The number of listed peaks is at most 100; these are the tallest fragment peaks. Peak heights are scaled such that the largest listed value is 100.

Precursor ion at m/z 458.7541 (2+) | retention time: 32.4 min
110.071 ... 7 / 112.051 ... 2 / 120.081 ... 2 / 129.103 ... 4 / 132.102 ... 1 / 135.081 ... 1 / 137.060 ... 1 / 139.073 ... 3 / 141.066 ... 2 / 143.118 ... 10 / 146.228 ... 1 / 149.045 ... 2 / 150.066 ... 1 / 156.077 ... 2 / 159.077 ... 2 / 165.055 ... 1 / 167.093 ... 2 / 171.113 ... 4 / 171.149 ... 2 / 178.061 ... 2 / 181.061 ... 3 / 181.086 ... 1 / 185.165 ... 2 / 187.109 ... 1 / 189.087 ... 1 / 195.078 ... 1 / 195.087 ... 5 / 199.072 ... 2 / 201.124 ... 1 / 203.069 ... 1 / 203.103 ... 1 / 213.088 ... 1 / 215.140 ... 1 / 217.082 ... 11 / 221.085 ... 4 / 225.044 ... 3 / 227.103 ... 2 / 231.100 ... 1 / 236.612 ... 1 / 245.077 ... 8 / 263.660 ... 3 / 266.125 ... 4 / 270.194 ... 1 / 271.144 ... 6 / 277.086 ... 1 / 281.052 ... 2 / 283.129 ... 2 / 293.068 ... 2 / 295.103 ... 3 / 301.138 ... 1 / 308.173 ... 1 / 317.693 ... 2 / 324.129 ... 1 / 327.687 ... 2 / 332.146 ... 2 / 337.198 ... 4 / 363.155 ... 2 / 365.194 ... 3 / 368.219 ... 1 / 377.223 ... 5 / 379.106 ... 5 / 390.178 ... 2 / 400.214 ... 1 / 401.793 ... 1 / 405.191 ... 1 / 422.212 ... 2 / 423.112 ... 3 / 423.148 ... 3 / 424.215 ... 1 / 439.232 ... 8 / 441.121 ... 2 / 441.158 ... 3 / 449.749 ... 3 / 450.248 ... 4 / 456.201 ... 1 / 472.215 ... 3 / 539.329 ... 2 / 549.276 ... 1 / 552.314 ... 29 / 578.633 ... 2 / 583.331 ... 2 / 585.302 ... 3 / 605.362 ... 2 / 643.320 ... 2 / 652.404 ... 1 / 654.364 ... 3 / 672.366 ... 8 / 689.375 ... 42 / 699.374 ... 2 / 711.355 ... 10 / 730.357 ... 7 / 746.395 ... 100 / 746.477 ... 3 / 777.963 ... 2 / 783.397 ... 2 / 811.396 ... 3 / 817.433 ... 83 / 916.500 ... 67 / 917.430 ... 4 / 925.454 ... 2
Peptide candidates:
- VAGHLRTY, probability 0.99
PTMs: none | Molecular formula: C41H65N13O11 | Mass error: +1.1 ppm | Intensity explained: 66% | Protein's organism: Homo sapiens | Neutral mass: 915.494 Da | Order not fixed by the main ion series: none
Ion assignments: immonium H (110.071); a2 (143.118); internal GH-CO (167.093); b2 (171.113); internal GH (195.087); internal AGH (266.125); internal LR (270.194); y2 (283.129); internal GHL (308.173); b6++ (317.693); a4 (337.198); b4 (365.194); b7++ (368.219); y7-H2O++ (400.214); y3 (439.232); prec-H2O++ (449.749); y4 (552.314); y5 (689.375); y6 (746.395); y7 (817.433); prec (916.500)

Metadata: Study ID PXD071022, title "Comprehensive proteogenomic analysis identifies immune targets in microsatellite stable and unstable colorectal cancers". Sample species: Homo sapiens. Sample conditions: material: primary tumor tissue (large intestine); clinical group: colorectal adenocarcinoma; extract: HLA class I peptides (W6/32 immunoprecipitation). Protease treatment was omitted before the peptides were measured. Instrument = Orbitrap Ascend.